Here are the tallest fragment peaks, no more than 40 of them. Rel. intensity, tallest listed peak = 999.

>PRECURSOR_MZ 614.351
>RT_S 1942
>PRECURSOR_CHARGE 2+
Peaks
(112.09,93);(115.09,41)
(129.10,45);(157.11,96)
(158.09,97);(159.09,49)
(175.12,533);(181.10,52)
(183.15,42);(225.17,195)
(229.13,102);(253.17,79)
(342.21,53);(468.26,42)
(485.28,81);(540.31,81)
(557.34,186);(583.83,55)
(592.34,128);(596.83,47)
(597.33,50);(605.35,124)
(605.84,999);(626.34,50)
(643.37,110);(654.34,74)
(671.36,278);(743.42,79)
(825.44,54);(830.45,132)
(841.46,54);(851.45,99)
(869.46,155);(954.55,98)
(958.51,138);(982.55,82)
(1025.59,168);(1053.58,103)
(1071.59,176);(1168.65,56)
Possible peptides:
  RLQSWPTLAR (confidence 0.99)
Modifications: none; Share of listed intensity explained: 84%; Measured neutral mass: 1226.687 Da
Fragment ions:
m/z 605.84: precursor-NH3++
m/z 175.12: y1
m/z 671.36: b5
m/z 557.34: y5
m/z 1071.59: y9
m/z 1025.59: a9
m/z 869.46: b7
m/z 958.51: y8
m/z 830.45: y7
m/z 605.35: precursor-H2O++
m/z 643.37: a5
m/z 1053.58: b9
m/z 229.13: y2-NH3
m/z 851.45: b7-H2O
m/z 954.55: a8
m/z 158.09: y1-NH3
m/z 157.11: y1-H2O
m/z 112.09: Imm-R-NH3
m/z 982.55: b8
m/z 485.28: b4
m/z 540.31: y5-NH3
m/z 253.17: b2-NH3
m/z 743.42: y6
m/z 654.34: b5-NH3
m/z 841.46: a7
m/z 342.21: y3-NH3
m/z 159.09: Imm-W
m/z 468.26: b4-NH3

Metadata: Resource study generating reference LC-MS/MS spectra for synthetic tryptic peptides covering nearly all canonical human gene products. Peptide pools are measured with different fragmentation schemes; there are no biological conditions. Sample conditions: run type: standard. Fragmentation method: HCD. Material: synthetic peptides.